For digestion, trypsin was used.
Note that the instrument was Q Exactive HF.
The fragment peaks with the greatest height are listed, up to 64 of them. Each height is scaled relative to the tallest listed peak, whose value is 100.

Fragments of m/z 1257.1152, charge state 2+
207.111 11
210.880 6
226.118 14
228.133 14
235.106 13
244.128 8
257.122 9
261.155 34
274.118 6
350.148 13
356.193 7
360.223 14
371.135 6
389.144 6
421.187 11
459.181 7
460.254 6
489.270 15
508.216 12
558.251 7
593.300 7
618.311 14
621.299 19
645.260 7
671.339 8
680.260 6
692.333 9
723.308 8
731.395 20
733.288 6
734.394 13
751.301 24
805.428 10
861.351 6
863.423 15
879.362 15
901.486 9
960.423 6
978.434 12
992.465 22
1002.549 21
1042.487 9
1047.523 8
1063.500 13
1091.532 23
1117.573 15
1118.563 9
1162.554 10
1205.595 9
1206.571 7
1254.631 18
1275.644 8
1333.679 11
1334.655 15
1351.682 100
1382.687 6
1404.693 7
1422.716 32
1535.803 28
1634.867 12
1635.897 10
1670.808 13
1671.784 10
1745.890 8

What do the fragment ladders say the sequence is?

The neutral mass of the precursor (m/z 1257.1152, 2+) is 2512.216 Da.

The y ions, taken from the C-terminus, build up from water plus a proton (19.018):
y2 261.155: +242.137 = a gap that fits E + L/I, or K + N (order open)
y3 360.223: +99.068 = V
y4 489.270: +129.047 = E
y5 618.311: +129.041 = E
y6 731.395: +113.084 = L/I
y8 901.486: +170.091 = a gap that fits A + V, or G + L/I (order open)
y9 1002.549: +101.063 = T
y10 1117.573: +115.024 = D
y11 1254.631: +137.058 = H
y12 1351.682: +97.051 = P
y13 1422.716: +71.034 = A
y14 1535.803: +113.087 = L/I
y15 1634.867: +99.064 = V
Whole peptide (MH+) minus the last y ion: 878.36 = a gap (residues unknown)

b-ion series, N-terminus onward, starting at 1.007 (a proton):
b2 235.106: +234.099 = a gap that fits A + Y, or F + S, or H + P (order open)
b3 421.187: +186.081 = W
b4 508.216: +87.029 = S
b6 680.260: +172.044 = a gap that fits D + G (order open)
b7 751.301: +71.041 = A
b8 879.362: +128.061 = Q
b9 978.434: +99.072 = V
b10 1091.532: +113.098 = L/I
b11 1162.554: +71.022 = A

These singly charged ions give only part of the sequence: <gap 234.099>WS<gap 172.044>AQVLAPHDT<gap 170.091>LEEV<gap 242.137>. Any L could be I.

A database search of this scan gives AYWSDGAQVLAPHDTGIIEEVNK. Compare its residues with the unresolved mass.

AY accounts for the 234.099 gap (calc. 234.100).
DG accounts for the 172.044 gap (calc. 172.048).
GI accounts for the 170.091 gap (calc. 170.106).
NK accounts for the 242.137 gap (calc. 242.138).
Peptide mass: 2512.223 Da (calculated).

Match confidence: 99%
Matched peaks: a2+ (207.111) | int(QV) (228.133) | b2+ (235.106) | y2-NH3+ (244.128) | int(GAQ) (257.122) | y2+ (261.155) | int(WS) (274.118) | int(YW) (350.148) | int(GAQV) (356.193) | y3+ (360.223) | int(WSD-H2O) (371.135) | int(WSD) (389.144) | b3+ (421.187) | y4+ (489.270) | b4+ (508.216) | y5+ (618.311) | int(PHDTGI) (621.299) | b6+ (680.260) | a7+ (723.308) | y6+ (731.395) | b7-H2O+ (733.288) | b7+ (751.301) | b8-H2O+ (861.351) | b8+ (879.362) | y8+ (901.486) | b9-H2O+ (960.423) | b9+ (978.434) | y9+ (1002.549) | b10+ (1091.532) | y10+ (1117.573) | b11+ (1162.554) | y11+ (1254.631) | y12-H2O+ (1333.679) | y12-NH3+ (1334.655) | y12+ (1351.682) | y13-H2O+ (1404.693) | y13+ (1422.716) | y14+ (1535.803) | y15+ (1634.867) | y16-NH3+ (1745.890)